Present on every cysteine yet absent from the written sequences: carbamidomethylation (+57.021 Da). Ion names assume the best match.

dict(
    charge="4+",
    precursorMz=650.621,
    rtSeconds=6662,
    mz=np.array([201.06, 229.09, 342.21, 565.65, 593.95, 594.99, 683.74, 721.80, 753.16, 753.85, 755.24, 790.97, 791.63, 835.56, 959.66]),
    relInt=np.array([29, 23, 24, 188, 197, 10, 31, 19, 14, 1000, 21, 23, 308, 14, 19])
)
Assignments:
201.06  a2
342.21  b3
683.74  y19^3
753.85  y21^3
835.56  y7
Shortlist: {"DILPIMPLGSAKQLSSLPELLHRA": "60%"}
Precursor neutral mass: 2598.455 Da

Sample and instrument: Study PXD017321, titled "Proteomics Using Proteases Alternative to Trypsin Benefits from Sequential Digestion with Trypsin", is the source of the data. Sample species: Schizosaccharomyces pombe OY26. Spectra were acquired by CID fragmentation; the instrument was LTQ Orbitrap Elite. Expect fragment mass errors of up to 0.5 m/z.